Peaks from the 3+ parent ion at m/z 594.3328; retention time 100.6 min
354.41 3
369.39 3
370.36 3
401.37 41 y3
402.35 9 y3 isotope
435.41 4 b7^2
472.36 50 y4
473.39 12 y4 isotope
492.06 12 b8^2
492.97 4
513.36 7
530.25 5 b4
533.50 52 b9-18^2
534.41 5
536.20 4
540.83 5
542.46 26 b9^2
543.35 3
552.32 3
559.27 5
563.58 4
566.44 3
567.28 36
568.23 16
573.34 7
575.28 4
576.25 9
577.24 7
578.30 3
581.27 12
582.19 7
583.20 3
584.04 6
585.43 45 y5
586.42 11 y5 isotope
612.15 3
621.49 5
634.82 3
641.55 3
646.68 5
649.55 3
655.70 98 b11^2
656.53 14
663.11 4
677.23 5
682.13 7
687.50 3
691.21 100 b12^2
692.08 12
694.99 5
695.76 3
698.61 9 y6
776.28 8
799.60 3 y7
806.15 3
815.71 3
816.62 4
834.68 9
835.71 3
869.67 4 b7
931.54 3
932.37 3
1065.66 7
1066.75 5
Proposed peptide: KQSE[Carbamidomethyl]PLEITLLAPER
Match confidence: very low
Lower-ranked matches: KQSEPLE[Carbamidomethyl]ITLLAPER [very low]; [Carbamidomethyl]-KQSEPLEITLLAPER [very low]
Precursor neutral mass: 1779.977 Da

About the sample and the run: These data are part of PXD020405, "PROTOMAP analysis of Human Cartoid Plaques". The sample was prepared from Homo sapiens. The sample: material: carotid atherosclerotic plaque tissue; clinical group: carotid atherosclerosis; method: SDS-PAGE in-gel tryptic digest, label-free LC-MS/MS; fraction: gel band 1. Digest: trypsin. Fragmented using CID. Fragments were measured at unit resolution, so match them within 0.5 m/z.